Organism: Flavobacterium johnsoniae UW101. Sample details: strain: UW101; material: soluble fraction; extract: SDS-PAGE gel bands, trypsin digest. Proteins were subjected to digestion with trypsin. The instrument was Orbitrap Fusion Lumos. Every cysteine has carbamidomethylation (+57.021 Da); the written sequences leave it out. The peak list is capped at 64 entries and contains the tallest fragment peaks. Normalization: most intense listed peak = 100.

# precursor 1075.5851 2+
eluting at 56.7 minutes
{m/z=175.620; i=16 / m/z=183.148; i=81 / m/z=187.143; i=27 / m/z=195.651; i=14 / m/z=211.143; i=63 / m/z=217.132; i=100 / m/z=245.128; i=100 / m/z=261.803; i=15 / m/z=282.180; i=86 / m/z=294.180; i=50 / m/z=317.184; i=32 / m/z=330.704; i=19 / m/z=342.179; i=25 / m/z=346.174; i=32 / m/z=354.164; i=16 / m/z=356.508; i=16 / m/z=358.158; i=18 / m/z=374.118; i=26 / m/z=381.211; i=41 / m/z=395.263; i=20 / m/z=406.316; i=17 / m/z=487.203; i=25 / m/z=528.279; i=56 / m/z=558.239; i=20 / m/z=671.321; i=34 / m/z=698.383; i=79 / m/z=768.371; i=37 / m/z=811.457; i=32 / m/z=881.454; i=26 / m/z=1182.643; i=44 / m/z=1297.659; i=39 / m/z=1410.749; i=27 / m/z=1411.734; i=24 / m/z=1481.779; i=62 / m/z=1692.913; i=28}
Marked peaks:
PIA internal	282.180
y6	698.383
y13	1481.779
y4	528.279
y2	294.180
y10	1182.643
y3	381.211
y11	1297.659
TPF internal	346.174
y12	1410.749
a2	187.143
DEE internal	374.118
LDEE internal	487.203
PFP internal	342.179
PIAL internal	395.263
LDE internal	358.158
What it could be: {"ITPFPIALDEELIGIFSFK": "almost certain, 99%"}
Precursor error: -7.2 ppm
Explained intensity: 49%
Bonds covered: 8 of 18
Protein match: Mandelate racemase/muconate lactonizing enzyme, C-terminal domain protein (Fjoh_2788, A5FG57)
Neutral mass: 2149.156 Da
Stretches of unproven order: I1-I6, E10-I13, G14-I15, F18-K19